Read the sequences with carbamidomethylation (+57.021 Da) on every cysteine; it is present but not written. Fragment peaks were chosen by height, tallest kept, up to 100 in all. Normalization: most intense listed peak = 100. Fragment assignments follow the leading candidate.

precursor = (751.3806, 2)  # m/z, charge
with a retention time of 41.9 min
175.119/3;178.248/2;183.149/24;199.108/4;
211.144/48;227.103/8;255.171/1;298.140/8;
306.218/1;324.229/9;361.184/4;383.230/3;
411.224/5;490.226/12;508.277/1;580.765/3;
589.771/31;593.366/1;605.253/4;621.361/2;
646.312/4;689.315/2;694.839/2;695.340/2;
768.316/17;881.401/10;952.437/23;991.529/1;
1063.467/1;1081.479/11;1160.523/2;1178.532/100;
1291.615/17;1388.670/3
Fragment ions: 175.119 is y1, 361.184 is y3, 490.226 is y4, 605.253 is y5, 768.316 is y6, 881.401 is y7, 952.437 is y8, 1081.479 is y9, 1178.532 is y10, 589.771 is y10(2+), 1291.615 is y11, 646.312 is y11(2+), 1388.670 is y12, 694.839 is y12(2+), 211.144 is b2, 324.229 is b3, 621.361 is b6, 1063.467 is y9-H2O, 1160.523 is y10-H2O, 580.765 is y10-H2O(2+), 306.218 is b3-H2O, 183.149 is a2, 593.366 is a6, 199.108 is int PE-CO, 227.103 is int PE, 298.140 is int PEA, 411.224 is int LPEA, 508.277 is int PLPEA, 689.315 is int PEAIYD, 695.340 is y12(2+) iso1
Top hit: LPLPEAIYDEGER
Probability: 99%
Monoisotopic mass: 1500.7460 Da
Precursor error: +0.4 ppm
Bond coverage: 11 of 12
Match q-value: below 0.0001

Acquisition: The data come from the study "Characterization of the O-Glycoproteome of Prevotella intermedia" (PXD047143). The material is from Prevotella intermedia ATCC 25611 = DSM 20706. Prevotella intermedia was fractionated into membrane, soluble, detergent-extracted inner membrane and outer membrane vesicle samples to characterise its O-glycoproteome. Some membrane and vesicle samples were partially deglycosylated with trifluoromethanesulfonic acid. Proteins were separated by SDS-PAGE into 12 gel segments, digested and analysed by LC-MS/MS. Sample details: strain: ATCC 25611. The sample was digested using trypsin. Note that the instrument was Orbitrap Fusion Lumos.